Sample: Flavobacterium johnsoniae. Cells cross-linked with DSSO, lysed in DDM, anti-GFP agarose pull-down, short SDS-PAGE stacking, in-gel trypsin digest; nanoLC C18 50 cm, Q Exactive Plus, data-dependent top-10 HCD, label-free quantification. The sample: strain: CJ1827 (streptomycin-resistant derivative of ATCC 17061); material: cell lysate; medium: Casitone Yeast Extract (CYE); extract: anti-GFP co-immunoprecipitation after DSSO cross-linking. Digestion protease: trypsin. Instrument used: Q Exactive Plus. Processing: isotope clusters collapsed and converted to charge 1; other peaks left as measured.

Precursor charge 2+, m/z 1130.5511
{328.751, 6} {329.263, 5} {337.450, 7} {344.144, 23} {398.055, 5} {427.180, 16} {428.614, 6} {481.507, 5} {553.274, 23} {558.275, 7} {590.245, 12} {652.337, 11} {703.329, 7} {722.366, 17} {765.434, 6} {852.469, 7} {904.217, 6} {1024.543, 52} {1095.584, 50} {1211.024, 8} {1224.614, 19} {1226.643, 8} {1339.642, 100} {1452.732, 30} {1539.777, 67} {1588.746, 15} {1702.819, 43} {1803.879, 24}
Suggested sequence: IDDLTYSIDEAGTTIVNTYR
Match confidence: almost certain, 99%
Competing matches: none
Mods: none
Calculated mass: 2259.0907 Da
Precursor error: -1.3 ppm
Cleavages seen: 12 of 19
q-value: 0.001
Peak annotations: 553.274 y4, 652.337 y5, 765.434 y6, 1024.543 y9, 1095.584 y10, 1224.614 y11, 1339.642 y12, 1452.732 y13, 1539.777 y14, 1702.819 y15, 1803.879 y16, 344.144 b3, 558.275 b5, 703.329 b6-18